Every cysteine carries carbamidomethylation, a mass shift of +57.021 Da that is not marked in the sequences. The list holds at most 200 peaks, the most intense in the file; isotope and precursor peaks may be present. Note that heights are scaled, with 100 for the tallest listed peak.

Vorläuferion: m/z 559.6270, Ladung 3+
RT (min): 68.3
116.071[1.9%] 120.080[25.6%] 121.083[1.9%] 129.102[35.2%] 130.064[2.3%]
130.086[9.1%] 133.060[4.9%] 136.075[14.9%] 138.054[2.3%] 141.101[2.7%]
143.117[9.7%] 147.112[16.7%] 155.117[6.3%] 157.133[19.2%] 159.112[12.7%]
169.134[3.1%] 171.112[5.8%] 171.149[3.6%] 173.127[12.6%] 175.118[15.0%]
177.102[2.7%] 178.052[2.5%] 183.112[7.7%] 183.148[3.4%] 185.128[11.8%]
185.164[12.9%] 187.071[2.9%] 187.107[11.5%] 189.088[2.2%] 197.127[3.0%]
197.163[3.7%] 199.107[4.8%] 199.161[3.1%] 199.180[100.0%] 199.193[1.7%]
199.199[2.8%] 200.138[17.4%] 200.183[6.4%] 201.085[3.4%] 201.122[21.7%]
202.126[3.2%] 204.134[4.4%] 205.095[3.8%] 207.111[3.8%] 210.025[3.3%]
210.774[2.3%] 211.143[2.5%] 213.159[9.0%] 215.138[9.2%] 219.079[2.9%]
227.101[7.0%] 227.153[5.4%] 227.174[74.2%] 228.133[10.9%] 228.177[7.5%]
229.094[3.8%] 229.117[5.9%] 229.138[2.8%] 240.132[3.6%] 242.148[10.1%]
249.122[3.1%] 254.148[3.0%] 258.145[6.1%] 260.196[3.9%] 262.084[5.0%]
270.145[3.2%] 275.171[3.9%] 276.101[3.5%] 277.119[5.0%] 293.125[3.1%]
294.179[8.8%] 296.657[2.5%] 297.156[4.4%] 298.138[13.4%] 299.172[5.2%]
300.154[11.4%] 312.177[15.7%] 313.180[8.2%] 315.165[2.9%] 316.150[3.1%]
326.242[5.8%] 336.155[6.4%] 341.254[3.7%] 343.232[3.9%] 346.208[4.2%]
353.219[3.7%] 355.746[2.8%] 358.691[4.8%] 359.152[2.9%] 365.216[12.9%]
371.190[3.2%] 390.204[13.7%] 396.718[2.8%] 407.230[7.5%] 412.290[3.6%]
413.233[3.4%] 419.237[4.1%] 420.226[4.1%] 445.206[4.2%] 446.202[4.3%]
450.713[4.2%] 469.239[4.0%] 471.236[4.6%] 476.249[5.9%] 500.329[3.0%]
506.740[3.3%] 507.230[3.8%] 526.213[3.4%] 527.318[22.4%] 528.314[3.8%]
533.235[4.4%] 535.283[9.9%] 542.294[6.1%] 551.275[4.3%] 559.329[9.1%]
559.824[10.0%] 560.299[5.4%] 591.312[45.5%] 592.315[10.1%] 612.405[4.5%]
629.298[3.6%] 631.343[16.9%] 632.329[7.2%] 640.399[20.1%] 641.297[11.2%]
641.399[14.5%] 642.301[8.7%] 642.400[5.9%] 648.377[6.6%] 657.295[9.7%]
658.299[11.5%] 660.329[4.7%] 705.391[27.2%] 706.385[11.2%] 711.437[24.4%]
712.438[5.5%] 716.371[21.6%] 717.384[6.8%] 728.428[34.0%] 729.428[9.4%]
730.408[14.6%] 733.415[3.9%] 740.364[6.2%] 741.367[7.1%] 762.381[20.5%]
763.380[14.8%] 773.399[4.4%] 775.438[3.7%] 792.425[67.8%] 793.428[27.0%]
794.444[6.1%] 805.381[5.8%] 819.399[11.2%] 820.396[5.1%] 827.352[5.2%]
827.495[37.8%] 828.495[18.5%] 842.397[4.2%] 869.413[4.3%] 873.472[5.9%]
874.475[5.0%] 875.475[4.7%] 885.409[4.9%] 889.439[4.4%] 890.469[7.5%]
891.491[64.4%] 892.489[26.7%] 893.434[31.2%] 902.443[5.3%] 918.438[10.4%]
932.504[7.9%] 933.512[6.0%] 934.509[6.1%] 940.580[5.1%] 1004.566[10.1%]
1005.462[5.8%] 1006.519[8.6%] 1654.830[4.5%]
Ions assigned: 120.08 is immonium F, 121.08 is immonium F iso1, 129.10 is y1-H2O, 130.09 is y1-NH3, 147.11 is y1, 183.11 is y3^2, 211.14 is b2-NH3, 294.18 is y2, 341.25 is b3, 365.22 is y3, 412.29 is b4, 476.25 is y4-H2O, 527.32 is b5, 591.31 is y5, 592.32 is y5 iso1, 612.41 is a6, 640.40 is b6, 641.40 is b6 iso1, 642.40 is b6 iso2, 711.44 is b7, 712.44 is b7 iso1, 819.40 is y7, 820.40 is y7 iso1
Leading candidate: KVLADLAM(+15.99)NNPEAFK (0.99)
Chemical formula: C74H121N19O23S; Calculated monoisotopic mass: 1675.8603 Da; Mass error: -0.7 ppm; Explained intensity: 17%; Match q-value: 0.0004; Neutral mass: 1675.859 Da; Residues the ladder does not order: K1-L3, P11-E12

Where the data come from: Experimental condition: organism: bacterioplankton community (unclassified bacteria); material: seawater, 0.2-3 µm filter fraction (free-living bacteria); setting: coastal North Sea, 1 m depth, spring phytoplankton bloom; time: sampling day 7; time of day: 9 pm (late); fraction: gel slice 19. The enzyme used for digestion was trypsin. Spectra were recorded on Q Exactive using HCD fragmentation.